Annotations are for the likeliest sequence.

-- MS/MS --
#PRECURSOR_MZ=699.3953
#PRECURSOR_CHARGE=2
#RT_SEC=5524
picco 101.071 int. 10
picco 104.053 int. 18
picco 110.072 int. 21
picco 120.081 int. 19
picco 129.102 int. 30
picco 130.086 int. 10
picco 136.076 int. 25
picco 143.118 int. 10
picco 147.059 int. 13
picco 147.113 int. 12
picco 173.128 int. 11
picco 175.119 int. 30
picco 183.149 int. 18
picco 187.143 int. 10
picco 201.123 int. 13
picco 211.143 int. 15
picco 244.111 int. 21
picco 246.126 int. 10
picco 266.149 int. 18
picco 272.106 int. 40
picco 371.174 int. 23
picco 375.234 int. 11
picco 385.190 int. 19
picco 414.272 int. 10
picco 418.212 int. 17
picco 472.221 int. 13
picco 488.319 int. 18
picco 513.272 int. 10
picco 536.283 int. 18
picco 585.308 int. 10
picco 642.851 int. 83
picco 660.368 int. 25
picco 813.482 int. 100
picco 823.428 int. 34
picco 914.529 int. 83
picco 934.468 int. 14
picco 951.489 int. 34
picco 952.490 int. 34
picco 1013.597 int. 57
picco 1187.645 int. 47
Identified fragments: 173.128 -> int. VT-28, 175.119 -> y1, 183.149 -> a2, 201.123 -> int. VT, 211.143 -> b2, 244.111 -> int. PC(pam)-28, 272.106 -> int. PC(pam), 371.174 -> int. PC(pam)V, 385.190 -> b3, 472.221 -> int. PC(pam)VT, 585.308 -> b5, 642.851 -> y11^2, 813.482 -> y7, 914.529 -> y8, 1013.597 -> y9, 1187.645 -> y10
Best hit: IPC(pam)VTPETVVIR - 0.90
Formula: C62H108N16O18S
Cleavages seen: 6 of 11
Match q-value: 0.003
Protein match: Ankyrin-1 (Ank1, Q02357)
Position in protein: 858-869
Taxon: Mus musculus
Precursor neutral mass: 1396.776 Da

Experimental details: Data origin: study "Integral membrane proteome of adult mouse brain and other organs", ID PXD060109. organism=Mus musculus. Cleavage enzyme: trypsin.